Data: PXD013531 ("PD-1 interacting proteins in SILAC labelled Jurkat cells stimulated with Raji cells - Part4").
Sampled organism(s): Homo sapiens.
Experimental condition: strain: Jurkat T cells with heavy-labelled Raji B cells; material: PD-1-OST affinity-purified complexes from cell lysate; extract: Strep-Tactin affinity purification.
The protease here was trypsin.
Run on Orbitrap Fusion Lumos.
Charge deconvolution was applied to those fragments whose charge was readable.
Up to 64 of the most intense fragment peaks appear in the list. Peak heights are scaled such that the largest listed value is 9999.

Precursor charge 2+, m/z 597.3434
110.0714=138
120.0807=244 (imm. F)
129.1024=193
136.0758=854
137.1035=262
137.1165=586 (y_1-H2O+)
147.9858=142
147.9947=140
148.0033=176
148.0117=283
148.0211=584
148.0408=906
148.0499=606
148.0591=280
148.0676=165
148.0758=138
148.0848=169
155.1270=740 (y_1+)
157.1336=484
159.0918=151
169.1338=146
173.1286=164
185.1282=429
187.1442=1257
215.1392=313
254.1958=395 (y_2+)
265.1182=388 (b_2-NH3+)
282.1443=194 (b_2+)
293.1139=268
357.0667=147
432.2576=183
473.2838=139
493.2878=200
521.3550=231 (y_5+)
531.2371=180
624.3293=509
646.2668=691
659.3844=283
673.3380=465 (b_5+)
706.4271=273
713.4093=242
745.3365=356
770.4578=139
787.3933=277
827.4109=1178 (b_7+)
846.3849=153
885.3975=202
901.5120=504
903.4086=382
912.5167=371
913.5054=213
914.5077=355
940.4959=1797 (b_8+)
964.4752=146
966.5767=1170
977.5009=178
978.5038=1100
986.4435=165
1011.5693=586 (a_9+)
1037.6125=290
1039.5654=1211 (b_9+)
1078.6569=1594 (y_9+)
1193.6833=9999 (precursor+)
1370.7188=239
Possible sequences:
1) DR(+10.01)PFFPGLVK(+8.01) (very strong)
PTMs: a heavy SILAC label on R2 and a heavy SILAC label on K10; Error: -0.1 ppm; Share of listed intensity explained: 53%; Bonds covered: 6 of 9; Precursor neutral mass: 1192.672 Da